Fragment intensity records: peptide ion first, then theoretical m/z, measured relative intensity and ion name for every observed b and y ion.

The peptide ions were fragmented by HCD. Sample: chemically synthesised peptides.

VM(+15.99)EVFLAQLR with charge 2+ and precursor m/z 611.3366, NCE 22
175.119, int 7 = y1+
247.111, int 61 = b2+
288.203, int 8 = y2+
376.154, int 48 = b3+
416.262, int 15 = y3+
475.222, int 49 = b4+
487.299, int 36 = y4+
561.802, int 38 = y9++
600.383, int 37 = y5+
622.291, int 13 = b5+
735.375, int 12 = b6+
747.451, int 95 = y6+
806.412, int 6 = b7+
846.520, int 33 = y7+
934.470, int 3 = b8+
975.562, int 100 = y8+
1047.554, int 3 = b9+
1122.598, int 2 = y9+

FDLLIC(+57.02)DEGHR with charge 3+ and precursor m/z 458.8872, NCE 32
156.593, int 1 = y2++
175.119, int 22 = y1+
263.103, int 30 = b2+
312.178, int 4 = y2+
369.199, int 24 = y3+
376.187, int 18 = b3+
387.153, int 21 = y6++
443.695, int 22 = y7++
489.271, int 5 = b4+
498.242, int 33 = y4+
500.237, int 8 = y8++
556.779, int 2 = y9++
613.269, int 37 = y5+
773.299, int 100 = y6+
886.384, int 50 = y7+
999.468, int 11 = y8+

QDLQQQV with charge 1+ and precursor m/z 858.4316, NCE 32
118.086, int 11 = y1+
244.093, int 20 = b2+
246.145, int 36 = y2+
357.177, int 95 = b3+
374.203, int 39 = y3+
485.235, int 100 = b4+
502.262, int 23 = y4+
613.294, int 34 = b5+
741.353, int 18 = b6+

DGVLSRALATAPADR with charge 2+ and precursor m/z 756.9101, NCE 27
175.119, int 20 = y1+
272.124, int 3 = b3+
458.236, int 3 = y4+
529.273, int 2 = y5+
628.341, int 2 = b6+
630.321, int 2 = y6+
699.397, int 100 = y14++
701.358, int 3 = y7+
814.442, int 2 = y8+
885.479, int 3 = y9+
1055.584, int 4 = b11+
1223.674, int 1 = b13+
1338.701, int 11 = b14+

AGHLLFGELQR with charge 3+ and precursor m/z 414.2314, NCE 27
175.119, int 21 = y1+
208.634, int 11 = y3++
246.650, int 1 = b5++
266.125, int 22 = b3+
301.666, int 2 = y5++
303.178, int 52 = y2+
320.184, int 1 = b6++
348.695, int 2 = b7++
375.201, int 4 = y6++
379.209, int 34 = b4+
416.262, int 100 = y3+
492.293, int 50 = b5+
545.304, int 29 = y4+
602.326, int 96 = y5+
639.361, int 13 = b6+
696.383, int 16 = b7+
749.394, int 8 = y6+
825.425, int 12 = b8+

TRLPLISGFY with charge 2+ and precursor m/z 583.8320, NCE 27
182.081, int 45 = y1+
258.156, int 3 = b2+
329.150, int 26 = y2+
347.734, int 4 = b6++
371.240, int 6 = b3+
386.171, int 6 = y3+
391.250, int 3 = b7++
419.761, int 7 = b8++
473.203, int 10 = y4+
493.295, int 6 = b9++
581.377, int 20 = b5+
586.287, int 3 = y5+
694.461, int 57 = b6+
781.493, int 24 = b7+
796.424, int 3 = y7+
838.515, int 100 = b8+
909.508, int 2 = y8+
985.583, int 58 = b9+

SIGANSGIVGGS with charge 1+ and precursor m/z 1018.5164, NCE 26
163.071, int 1 = y2+
201.123, int 6 = b2+
220.093, int 3 = y3+
258.145, int 27 = b3+
319.161, int 32 = y4+
329.182, int 11 = b4+
432.245, int 13 = y5+
443.225, int 37 = b5+
489.267, int 20 = y6+
530.257, int 28 = b6+
576.299, int 44 = y7+
587.278, int 61 = b7+
690.342, int 28 = y8+
700.362, int 100 = b8+
761.379, int 7 = y9+
799.431, int 75 = b9+
818.400, int 35 = y10+
856.452, int 21 = b10+
913.474, int 18 = b11+
931.484, int 1 = y11+

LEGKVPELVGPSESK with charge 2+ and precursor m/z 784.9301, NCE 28
147.113, int 1 = y1+
234.145, int 6 = y2+
243.134, int 8 = b2+
300.155, int 3 = b3+
428.250, int 23 = b4+
521.774, int 2 = y10++
527.319, int 62 = b5+
547.272, int 6 = y5+
604.294, int 24 = y6+
624.372, int 2 = b6+
635.356, int 2 = y12++
663.867, int 11 = y13++
703.362, int 7 = y7+
728.388, int 3 = y14++
753.414, int 2 = b7+
816.446, int 5 = y8+
866.498, int 3 = b8+
945.489, int 2 = y9+
965.567, int 5 = b9+
1042.542, int 100 = y10+
1141.610, int 17 = y11+
1326.726, int 4 = y13+
1335.715, int 2 = b13+